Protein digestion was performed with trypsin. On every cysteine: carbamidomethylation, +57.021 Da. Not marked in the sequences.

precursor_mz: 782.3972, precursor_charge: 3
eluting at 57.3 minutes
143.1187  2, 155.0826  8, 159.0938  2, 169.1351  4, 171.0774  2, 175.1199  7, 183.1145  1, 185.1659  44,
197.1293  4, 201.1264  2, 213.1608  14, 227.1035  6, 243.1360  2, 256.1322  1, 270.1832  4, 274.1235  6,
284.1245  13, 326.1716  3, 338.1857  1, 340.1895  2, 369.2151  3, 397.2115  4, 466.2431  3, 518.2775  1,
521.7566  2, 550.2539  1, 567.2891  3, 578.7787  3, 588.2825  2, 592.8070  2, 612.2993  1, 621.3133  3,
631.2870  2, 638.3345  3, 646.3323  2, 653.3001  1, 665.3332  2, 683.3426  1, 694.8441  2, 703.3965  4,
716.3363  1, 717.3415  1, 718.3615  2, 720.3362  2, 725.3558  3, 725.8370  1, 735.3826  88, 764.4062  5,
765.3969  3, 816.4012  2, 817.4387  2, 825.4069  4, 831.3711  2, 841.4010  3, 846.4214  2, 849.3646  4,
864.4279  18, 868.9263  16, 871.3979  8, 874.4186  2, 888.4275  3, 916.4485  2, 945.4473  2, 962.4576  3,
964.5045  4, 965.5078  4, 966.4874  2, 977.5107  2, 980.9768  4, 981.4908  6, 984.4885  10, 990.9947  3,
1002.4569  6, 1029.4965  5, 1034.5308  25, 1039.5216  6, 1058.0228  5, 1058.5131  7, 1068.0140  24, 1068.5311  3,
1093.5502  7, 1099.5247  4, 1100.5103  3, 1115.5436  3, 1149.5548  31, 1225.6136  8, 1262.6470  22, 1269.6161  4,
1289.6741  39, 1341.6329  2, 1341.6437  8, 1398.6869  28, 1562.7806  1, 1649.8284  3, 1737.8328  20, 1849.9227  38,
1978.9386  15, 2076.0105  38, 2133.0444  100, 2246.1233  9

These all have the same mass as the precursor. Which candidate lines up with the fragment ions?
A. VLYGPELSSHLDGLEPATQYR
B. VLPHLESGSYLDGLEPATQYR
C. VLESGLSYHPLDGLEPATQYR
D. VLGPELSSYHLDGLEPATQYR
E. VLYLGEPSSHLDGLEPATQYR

VLGPELSSYHLDGLEPATQYR (D).

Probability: 99%
Peak assignments:
175.1199 → y1
338.1857 → y2
466.2431 → y3
567.2891 → y4
638.3345 → y5
735.3826 → y6
864.4279 → y7
977.5107 → y8
1034.5308 → y9
1149.5548 → y10
1262.6470 → y11
1562.7806 → y13
825.4069 → y14^2
868.9263 → y15^2
1849.9227 → y16
1978.9386 → y17
2076.0105 → y18
2133.0444 → y19
2246.1233 → y20
213.1608 → b2
270.1832 → b3
621.3133 → y5-NH3
718.3615 → y6-NH3
846.4214 → y7-H2O
816.4012 → y14-H2O^2
916.4485 → y16-H2O^2
980.9768 → y17-H2O^2
1029.4965 → y18-H2O^2
1058.0228 → y19-H2O^2
1058.5131 → y19-NH3^2
185.1659 → a2
155.0826 → int GP
183.1145 → int LS-H2O
201.1264 → int LS
227.1035 → int PE
243.1360 → int EL
284.1245 → int GPE
340.1895 → int PEL
397.2115 → int LGPE